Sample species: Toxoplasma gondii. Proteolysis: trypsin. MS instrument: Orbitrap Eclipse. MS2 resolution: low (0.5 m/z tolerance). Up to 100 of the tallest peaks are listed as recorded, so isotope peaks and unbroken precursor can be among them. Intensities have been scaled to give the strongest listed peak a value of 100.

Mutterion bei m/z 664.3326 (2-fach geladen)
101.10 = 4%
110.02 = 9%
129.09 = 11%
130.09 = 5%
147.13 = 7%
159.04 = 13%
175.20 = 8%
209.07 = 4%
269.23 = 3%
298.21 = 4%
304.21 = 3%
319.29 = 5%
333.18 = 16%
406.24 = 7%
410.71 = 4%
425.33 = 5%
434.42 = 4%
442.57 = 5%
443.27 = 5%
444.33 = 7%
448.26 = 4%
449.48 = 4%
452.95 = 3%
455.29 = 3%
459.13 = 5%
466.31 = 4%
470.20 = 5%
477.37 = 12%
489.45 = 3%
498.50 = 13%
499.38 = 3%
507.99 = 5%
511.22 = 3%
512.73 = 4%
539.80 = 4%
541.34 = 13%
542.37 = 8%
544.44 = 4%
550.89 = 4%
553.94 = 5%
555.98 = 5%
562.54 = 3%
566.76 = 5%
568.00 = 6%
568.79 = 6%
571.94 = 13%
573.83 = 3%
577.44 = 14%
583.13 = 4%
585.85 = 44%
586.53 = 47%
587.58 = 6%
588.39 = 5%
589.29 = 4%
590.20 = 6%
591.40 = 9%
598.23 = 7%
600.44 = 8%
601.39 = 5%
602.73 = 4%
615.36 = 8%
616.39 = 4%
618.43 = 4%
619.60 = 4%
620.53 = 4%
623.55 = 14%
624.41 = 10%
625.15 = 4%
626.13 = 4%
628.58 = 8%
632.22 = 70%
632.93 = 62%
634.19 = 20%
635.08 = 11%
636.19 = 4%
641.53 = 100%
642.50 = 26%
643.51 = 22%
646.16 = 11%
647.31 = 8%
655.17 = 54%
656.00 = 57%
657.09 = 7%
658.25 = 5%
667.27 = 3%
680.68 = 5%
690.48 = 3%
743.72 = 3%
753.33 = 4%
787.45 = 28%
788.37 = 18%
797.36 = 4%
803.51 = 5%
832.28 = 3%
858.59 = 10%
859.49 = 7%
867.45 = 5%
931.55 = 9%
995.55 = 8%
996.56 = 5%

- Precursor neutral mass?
  1326.651 Da, found by subtracting 1.00728 from the m/z and multiplying the difference by 2.

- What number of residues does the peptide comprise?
  Residue count: 11.

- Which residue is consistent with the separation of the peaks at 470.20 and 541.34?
  The spacing of 71.14 matches alanine (A), whose residue mass is 71.04.

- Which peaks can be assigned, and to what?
  101.10 a1, 110.02 H immonium, 129.09 y1-18, 147.13 y1, 159.04 W immonium, 333.18 y2 or b3, 443.27 y3-18, 470.20 b4, 498.50 y8^2+ or b9^2+, 541.34 b5, 571.94 y9^2+, 589.29 y4, 591.40 b10^2+ or y10-18^2+, 655.17 precursor-18^2+, 690.48 y5, 787.45 y6, 788.37 y6 isotope, 858.59 y7, 859.49 y7 isotope, 867.45 b8, 995.55 y8 or b9

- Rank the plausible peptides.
  KGM[+15.9949]HAPTQQWK
ID confidence: near certain, 99%

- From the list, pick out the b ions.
  b4, b5 and b8.

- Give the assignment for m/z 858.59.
  At m/z 858.59: y7, corresponding to the last 7 residues (APTQQWK), charge 1+.

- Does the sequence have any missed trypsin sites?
  1, located after K1.